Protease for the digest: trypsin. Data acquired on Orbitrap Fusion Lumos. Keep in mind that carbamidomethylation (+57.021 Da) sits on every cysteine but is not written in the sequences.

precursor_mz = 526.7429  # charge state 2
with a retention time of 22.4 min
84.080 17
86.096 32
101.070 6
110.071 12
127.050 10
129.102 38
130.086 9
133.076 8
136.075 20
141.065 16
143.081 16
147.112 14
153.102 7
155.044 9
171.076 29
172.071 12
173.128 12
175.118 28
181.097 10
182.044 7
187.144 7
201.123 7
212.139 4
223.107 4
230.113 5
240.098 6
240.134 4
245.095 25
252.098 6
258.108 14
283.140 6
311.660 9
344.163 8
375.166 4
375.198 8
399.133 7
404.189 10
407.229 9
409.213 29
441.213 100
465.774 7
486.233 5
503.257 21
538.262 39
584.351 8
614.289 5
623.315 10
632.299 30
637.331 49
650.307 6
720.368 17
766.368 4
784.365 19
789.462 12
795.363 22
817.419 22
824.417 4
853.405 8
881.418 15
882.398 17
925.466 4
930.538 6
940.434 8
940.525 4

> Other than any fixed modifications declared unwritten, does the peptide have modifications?
The answer is yes: oxidation on M4.

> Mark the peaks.
ion	m/z
y1 +R	175.118
y3 +AE	375.198
y4 +Y	538.262
y5 +V	637.331
y6 +M(ox)	784.365
y7 +P	881.418
y7^2	441.213
b2 +GN	172.071
y6-64	720.368
y7-64	817.419
y7-64^2	409.213
b2-17	155.044
b3-17	252.098
b4-17	399.133
b6-64	614.289
PM(ox)V internal	344.163
Imm-Y	136.075

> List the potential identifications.
GNPM(ox)VYAER
Conf.: secure

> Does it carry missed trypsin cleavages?
It has none.

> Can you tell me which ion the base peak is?
Identity of m/z 441.213: y7^2 - the last 7 residues (PMVYAER), charge 2+.

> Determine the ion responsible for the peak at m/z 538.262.
The peak at m/z 538.262 belongs to y4, i.e. the last 4 residues (YAER), charge 1+.